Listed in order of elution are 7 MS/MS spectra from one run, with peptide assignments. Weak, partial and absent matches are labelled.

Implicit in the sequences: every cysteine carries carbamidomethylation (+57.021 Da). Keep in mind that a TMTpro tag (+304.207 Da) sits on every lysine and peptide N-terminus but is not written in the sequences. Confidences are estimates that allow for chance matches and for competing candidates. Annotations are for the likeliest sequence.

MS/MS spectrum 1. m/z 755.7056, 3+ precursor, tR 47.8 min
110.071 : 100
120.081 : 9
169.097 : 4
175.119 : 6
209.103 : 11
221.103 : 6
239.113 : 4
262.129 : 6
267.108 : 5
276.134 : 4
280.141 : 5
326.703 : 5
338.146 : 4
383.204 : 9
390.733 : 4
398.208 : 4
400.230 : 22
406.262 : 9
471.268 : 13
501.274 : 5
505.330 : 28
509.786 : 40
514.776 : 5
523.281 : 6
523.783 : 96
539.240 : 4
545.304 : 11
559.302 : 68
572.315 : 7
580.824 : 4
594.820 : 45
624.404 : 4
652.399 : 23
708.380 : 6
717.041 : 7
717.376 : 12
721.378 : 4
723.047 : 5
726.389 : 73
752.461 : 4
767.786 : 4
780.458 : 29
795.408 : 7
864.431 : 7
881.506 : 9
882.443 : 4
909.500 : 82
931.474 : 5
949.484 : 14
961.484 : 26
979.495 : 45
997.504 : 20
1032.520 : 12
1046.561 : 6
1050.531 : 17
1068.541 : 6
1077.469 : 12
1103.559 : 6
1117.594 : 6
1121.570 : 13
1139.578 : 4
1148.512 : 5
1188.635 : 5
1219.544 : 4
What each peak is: 175.119 = y(1) +R | 400.230 = y(4) +PAG | 471.268 = y(5) +A | 572.315 = y(6) +T | 726.389 = y(8) +PG | 1077.469 = y(11) +PSS[+79.9663] | 539.240 = y(11)(2+) | 1148.512 = y(12) +A | 1219.544 = y(13) +A | 406.262 = b(1) +T | 505.330 = b(2) +V | 652.399 = b(3) +F | 780.458 = b(4) +Q | 909.500 = b(5) +E | 1046.561 = b(6) +H | 523.783 = b(6)(2+) | 1117.594 = b(7) +A | 559.302 = b(7)(2+) | 1188.635 = b(8) +A | 594.820 = b(8)(2+) | 383.204 = y(4)-NH3 | 708.380 = y(8)-H2O | 795.408 = y(9)-H3PO4 | 398.208 = y(9)-H3PO4(2+) | 882.443 = y(10)-H3PO4 | 979.495 = y(11)-H3PO4 | 1050.531 = y(12)-H3PO4 | 1121.570 = y(13)-H3PO4 | 514.776 = b(6)-H2O(2+) | 721.378 = b(11)-H3PO4(2+) | 624.404 = a(3) | 752.461 = a(4) | 881.506 = a(5) | 723.047 = prec-H3PO4(3+) | 169.097 = int(AP) | 209.103 = int(HA) | 239.113 = int(EH-CO) | 267.108 = int(EH) | 276.134 = int(FQ) | 280.141 = int(HAA) | 338.146 = int(EHA) | 110.071 = imm(H) | 120.081 = imm(F)
Call: TVFQEHAAPSS[+79.9663]PGTAPAGR, 0.98
Monoisotopic mass: 2264.0912 Da
Taxon: Mus musculus

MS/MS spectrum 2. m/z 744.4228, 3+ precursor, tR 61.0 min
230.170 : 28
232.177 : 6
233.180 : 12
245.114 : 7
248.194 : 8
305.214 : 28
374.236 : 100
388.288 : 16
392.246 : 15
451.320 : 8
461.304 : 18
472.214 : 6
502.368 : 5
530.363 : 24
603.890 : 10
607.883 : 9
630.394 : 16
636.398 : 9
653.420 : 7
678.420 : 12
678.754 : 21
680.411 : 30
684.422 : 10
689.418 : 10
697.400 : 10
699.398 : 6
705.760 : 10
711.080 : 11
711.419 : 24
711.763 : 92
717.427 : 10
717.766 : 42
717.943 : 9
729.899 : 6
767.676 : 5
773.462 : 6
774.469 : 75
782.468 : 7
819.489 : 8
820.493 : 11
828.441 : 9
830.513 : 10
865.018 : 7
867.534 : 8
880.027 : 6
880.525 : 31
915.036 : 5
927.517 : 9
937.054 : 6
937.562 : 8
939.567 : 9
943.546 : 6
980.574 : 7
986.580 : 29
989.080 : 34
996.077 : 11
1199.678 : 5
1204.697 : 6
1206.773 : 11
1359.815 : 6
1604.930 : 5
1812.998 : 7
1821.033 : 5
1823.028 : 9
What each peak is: 245.114 = y(2) +PE | 774.469 = y(4) +PK | 1206.773 = y(5) +K | 603.890 = y(5)(2+) | 653.420 = y(6)(2+) +V | 717.943 = y(7)(2+) +E | 782.468 = y(8)(2+) +E | 880.525 = y(10)(2+) +PV | 472.214 = b(1) +S[+79.9663] | 773.462 = y(8)-H2O(2+) | 699.398 = b(4)-H3PO4 | 828.441 = b(5)-H3PO4 | 927.517 = b(6)-H3PO4 | 1359.815 = b(7)-H3PO4 | 680.411 = b(7)-H3PO4(2+) | 711.763 = prec-H3PO4(3+) | 986.580 = int(PVEEVK) | 305.214 = cleaved tag
Call: S[+79.9663]PVEEVKPKPE, 0.99
Monoisotopic mass: 2230.2432 Da
Taxon: Mus musculus

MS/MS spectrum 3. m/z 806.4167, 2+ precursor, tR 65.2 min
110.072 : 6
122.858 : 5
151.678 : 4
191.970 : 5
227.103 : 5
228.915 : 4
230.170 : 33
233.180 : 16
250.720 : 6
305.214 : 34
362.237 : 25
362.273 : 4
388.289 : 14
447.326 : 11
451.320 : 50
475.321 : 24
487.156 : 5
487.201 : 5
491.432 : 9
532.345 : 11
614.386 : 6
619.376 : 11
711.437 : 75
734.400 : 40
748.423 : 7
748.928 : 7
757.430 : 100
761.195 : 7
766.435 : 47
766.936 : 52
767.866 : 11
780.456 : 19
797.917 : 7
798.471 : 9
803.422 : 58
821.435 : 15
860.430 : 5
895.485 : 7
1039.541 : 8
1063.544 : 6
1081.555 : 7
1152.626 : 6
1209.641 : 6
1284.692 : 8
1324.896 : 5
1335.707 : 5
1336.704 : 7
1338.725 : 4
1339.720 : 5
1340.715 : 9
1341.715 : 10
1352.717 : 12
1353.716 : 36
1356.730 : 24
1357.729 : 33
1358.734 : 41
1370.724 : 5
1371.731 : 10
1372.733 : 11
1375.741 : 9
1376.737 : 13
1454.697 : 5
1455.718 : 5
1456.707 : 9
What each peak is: 451.320 = y(1) +K | 614.386 = y(2) +Y | 711.437 = y(3) +P | 362.237 = b(1) +G | 475.321 = b(2) +L | 532.345 = b(3) +G | 619.376 = b(4) +S | 734.400 = b(5) +D | 780.456 = y(4)-H3PO4 | 860.430 = y(4)-H2O | 895.485 = y(5)-H3PO4 | 1039.541 = y(7)-H3PO4 | 1152.626 = y(8)-H3PO4 | 803.422 = b(6)-H3PO4 | 1063.544 = b(8)-H3PO4 | 447.326 = a(2) | 757.430 = prec-H3PO4(2+) | 305.214 = cleaved tag
Call: GLGSDS[+79.9663]PYK, 0.99
Monoisotopic mass: 1610.8202 Da
Taxon: Mus musculus

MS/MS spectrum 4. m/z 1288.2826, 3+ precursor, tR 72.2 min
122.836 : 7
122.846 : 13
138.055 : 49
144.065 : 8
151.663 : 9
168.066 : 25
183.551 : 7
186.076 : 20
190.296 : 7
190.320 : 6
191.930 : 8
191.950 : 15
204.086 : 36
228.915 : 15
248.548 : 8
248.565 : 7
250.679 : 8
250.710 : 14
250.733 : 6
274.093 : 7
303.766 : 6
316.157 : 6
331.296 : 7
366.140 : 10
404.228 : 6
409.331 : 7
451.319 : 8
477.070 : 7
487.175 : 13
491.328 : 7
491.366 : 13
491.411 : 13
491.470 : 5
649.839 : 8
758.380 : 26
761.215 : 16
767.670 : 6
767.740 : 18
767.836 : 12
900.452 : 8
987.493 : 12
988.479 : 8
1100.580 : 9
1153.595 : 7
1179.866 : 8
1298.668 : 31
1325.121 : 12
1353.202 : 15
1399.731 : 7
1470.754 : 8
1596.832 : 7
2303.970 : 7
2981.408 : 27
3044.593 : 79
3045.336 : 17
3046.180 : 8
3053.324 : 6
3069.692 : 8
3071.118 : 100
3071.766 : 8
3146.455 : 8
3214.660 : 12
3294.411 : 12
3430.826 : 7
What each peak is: 404.228 = y(4) | 758.380 = y(8) | 900.452 = y(10) +AA | 987.493 = y(11) +S | 1100.580 = y(12) +L | 1298.668 = y(14) +PT | 649.839 = y(14)(2+) | 1399.731 = y(15) +T | 1470.754 = y(16) +A | 316.157 = y(3)-NH3
Call: RGSSLEEM[+15.9949]TGVSAGVEGS[+79.9663]QQATPTLSAAPAGEAGTR via the M+2 peak, 0.30; else RGSSLEEM[+15.9949]TGVS[+79.9663]AGVEGSQQATPTLSAAPAGEAGTR via the M+2 peak, 0.15; else RGSSLEEM[+15.9949]T[+79.9663]GVSAGVEGSQQATPTLSAAPAGEAGTR via the M+2 peak, 0.05
These differ only in where the modification sits.

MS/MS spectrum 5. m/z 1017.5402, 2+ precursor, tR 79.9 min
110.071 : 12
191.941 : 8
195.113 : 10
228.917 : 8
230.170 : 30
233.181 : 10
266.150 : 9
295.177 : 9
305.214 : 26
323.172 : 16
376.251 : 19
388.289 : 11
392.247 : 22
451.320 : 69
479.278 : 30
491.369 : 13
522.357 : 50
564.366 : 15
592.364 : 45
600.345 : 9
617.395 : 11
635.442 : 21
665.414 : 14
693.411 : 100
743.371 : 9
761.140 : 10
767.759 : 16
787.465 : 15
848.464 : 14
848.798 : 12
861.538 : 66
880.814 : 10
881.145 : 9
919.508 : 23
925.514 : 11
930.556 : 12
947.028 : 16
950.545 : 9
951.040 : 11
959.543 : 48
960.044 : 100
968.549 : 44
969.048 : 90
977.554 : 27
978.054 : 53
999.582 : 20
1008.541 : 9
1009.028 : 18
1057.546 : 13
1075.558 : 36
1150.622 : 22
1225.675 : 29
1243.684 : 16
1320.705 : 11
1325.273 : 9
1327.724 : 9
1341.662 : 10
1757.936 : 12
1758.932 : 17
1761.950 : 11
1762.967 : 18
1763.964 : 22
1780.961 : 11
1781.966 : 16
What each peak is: 451.320 = y(1) +K | 522.357 = y(2) +A | 635.442 = y(3) +L | 861.538 = y(5) +PE | 1341.662 = y(9) | 392.247 = b(1) +S | 479.278 = b(2) +S | 592.364 = b(3) +L | 693.411 = b(4) +T | 919.508 = b(6) +PE | 930.556 = y(6)-H3PO4 | 1243.684 = y(9)-H3PO4 | 1075.558 = b(8)-H3PO4 | 564.366 = a(3) | 665.414 = a(4) | 968.549 = prec-H3PO4(2+) | 1008.541 = prec-H2O(2+) | 1009.028 = prec-NH3(2+) | 305.214 = cleaved tag | 969.048 = prec-H3PO4(2+)+i
Call: SSLTPESS[+79.9663]PELAK, 0.90; else SSLTPES[+79.9663]SPELAK, 0.05
These differ only in where the modification sits.
Monoisotopic mass: 2033.0579 Da
Taxon: Mus musculus

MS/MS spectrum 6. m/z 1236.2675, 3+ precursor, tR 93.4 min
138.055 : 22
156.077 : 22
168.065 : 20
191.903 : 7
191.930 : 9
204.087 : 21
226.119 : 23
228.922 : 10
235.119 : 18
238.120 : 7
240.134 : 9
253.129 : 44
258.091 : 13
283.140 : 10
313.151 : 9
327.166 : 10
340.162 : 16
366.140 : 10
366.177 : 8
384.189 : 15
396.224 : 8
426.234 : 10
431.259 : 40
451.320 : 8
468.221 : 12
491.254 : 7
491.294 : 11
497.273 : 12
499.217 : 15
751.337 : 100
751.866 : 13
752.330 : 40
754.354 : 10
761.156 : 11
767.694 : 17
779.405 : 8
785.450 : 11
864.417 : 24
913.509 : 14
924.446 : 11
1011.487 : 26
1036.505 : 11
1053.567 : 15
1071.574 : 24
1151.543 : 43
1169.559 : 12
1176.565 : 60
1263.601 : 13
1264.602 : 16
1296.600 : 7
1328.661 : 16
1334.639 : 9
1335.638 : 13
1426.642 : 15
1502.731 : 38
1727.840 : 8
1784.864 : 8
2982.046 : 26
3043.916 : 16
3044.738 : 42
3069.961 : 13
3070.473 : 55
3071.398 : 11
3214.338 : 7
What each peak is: 156.077 = y(1) +H | 253.129 = y(2) +P | 340.162 = y(3) +S | 468.221 = y(4) +Q | 751.337 = y(7) +PAD | 864.417 = y(8) +L | 1176.565 = y(11) +PSQ | 1263.601 = y(12) +S | 1334.639 = y(13) +A | 1502.731 = y(15) +PA | 751.866 = y(15)(2+) | 1727.840 = y(17) +PQ | 1784.864 = y(18) +G | 1011.487 = b(7) | 1169.559 = b(9) +GT | 1426.642 = b(11) +PC | 235.119 = y(2)-H2O | 431.259 = b(2)-H3PO4 | 752.330 = b(5)-H2O | 785.450 = b(6)-H3PO4 | 913.509 = b(7)-H3PO4 | 1071.574 = b(9)-H3PO4 | 1151.543 = b(9)-H2O | 1328.661 = b(11)-H3PO4 | 226.119 = int(PQ) | 240.134 = int(PAA) | 258.091 = int(PC) | 283.140 = int(GPQ) | 313.151 = int(PSQ) | 327.166 = int(PAAS) | 384.189 = int(QGTP) | 396.224 = int(QLGP) | 426.234 = int(PSQL) | 497.273 = int(PGTQL) | 499.217 = int(PADQS) | 1264.602 = y(12)+i | 1335.638 = y(13)+i
Call: GS[+79.9663]PGSIQGTPCPGTQLGPQPAASPSQLPADQSPH, 0.99
Monoisotopic mass: 3705.7419 Da
Taxon: Mus musculus

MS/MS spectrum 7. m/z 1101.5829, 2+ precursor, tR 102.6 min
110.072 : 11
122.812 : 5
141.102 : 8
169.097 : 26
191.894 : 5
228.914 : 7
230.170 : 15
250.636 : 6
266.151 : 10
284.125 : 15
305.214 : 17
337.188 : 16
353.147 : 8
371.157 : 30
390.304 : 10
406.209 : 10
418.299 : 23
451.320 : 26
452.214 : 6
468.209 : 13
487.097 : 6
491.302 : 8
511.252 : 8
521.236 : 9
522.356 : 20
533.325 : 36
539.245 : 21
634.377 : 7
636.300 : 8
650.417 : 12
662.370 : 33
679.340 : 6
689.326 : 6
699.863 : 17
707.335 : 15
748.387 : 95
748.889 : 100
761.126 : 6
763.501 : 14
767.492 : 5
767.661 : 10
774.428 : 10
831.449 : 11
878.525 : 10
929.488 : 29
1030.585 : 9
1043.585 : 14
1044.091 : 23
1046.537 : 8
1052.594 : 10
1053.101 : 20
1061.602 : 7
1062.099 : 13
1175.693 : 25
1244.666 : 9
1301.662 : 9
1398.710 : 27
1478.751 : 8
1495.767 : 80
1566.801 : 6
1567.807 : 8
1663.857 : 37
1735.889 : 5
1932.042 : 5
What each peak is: 451.320 = y(1) +K | 522.356 = y(2) +A | 650.417 = y(3) +Q | 763.501 = y(4) +L | 878.525 = y(5) +D | 1175.693 = y(8) +PSI | 418.299 = b(1) +I | 533.325 = b(2) +D | 662.370 = b(3) +E | 929.488 = b(6)-H3PO4 | 390.304 = a(1) | 634.377 = a(3) | 1052.594 = prec-H3PO4(2+) | 305.214 = cleaved tag | 1053.101 = prec-H3PO4(2+)+i
Call: IDEPTS[+79.9663]PSIDLQAK, 0.85; else IDEPT[+79.9663]SPSIDLQAK, 0.15
These differ only in where the modification sits.
Monoisotopic mass: 2201.1478 Da
Taxon: Mus musculus

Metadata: The sample comes from Mus musculus. The sample: material: whole brain; time: postnatal day 21; extract: phosphopeptide immunoaffinity enrichment. The proteins were cleaved with trypsin. How were the spectra acquired? On Orbitrap Fusion, using HCD.